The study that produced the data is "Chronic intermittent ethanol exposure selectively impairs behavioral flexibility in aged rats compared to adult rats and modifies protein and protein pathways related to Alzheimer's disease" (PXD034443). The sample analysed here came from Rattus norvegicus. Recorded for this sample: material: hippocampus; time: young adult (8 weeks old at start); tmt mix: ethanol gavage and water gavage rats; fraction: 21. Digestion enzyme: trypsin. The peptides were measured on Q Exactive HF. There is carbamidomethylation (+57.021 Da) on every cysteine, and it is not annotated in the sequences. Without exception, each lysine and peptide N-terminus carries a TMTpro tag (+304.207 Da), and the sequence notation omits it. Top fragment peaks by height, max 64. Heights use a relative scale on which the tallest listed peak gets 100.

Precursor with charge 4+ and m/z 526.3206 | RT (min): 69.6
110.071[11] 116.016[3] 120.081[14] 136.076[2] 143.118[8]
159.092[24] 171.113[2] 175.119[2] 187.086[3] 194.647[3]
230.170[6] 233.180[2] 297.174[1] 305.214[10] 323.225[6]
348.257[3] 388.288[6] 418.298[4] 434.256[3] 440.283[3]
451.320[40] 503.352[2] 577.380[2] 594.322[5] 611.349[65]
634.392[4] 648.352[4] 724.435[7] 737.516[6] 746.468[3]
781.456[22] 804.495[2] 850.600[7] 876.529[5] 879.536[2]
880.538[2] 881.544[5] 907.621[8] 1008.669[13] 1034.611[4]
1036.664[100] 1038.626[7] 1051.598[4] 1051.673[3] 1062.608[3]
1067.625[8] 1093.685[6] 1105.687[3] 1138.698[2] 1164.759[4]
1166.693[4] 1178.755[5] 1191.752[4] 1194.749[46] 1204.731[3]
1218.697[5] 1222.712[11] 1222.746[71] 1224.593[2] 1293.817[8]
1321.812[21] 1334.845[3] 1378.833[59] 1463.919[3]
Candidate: KLGEWVGLCK
Confidence: almost certain, 99%
Modifications: only the fixed ones
Monoisotopic mass: 2101.2540 Da
Share of listed intensity explained: 75%
Cleavages seen: 9 of 9
Observed mass: 2101.253 Da
Assigned peaks:
143.118 → int(LG-28)
159.092 → imm. W
171.113 → int(LG)
305.214 → cleaved tag
451.320 → y1
594.322 → y2-17
611.349 → y2
724.435 → y3
737.516 → b1
746.468 → b8^2+
781.456 → y4
850.600 → b2
907.621 → b3
1008.669 → a4
1036.664 → b4
1194.749 → a5
1204.731 → b5-18
1222.746 → b5
1293.817 → a6
1321.812 → b6
1378.833 → b7